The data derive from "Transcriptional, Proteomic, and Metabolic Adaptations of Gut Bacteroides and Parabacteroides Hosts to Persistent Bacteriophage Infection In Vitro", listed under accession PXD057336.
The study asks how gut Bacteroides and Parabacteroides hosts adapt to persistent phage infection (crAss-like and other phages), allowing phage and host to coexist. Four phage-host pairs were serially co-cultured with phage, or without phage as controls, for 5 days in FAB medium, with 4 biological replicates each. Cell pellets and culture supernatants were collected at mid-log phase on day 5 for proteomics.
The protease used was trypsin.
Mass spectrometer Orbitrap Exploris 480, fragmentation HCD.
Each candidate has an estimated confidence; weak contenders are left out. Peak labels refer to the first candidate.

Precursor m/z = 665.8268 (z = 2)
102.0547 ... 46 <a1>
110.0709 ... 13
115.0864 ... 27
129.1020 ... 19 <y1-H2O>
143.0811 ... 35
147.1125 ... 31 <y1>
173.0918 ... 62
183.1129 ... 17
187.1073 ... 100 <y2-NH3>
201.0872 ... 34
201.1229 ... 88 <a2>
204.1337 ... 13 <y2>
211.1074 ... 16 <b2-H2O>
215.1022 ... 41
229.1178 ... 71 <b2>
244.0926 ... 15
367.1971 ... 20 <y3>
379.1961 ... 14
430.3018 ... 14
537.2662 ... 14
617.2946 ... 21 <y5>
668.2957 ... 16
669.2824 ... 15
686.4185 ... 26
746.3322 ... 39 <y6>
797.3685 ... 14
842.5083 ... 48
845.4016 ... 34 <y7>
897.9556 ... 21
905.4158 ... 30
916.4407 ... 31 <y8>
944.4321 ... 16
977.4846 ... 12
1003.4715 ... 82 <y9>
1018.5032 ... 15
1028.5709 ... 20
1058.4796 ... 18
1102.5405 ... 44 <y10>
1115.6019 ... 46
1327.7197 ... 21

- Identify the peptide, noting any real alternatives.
  EVVSAVESYYGK (confidence 99%)
Likely interfering peptide: DVSGEGVQQGLLK (2+), giving b2 215.1022, y4 430.3018, y6 686.4185, y8 842.5083, y10 1028.5709, y11 1115.6019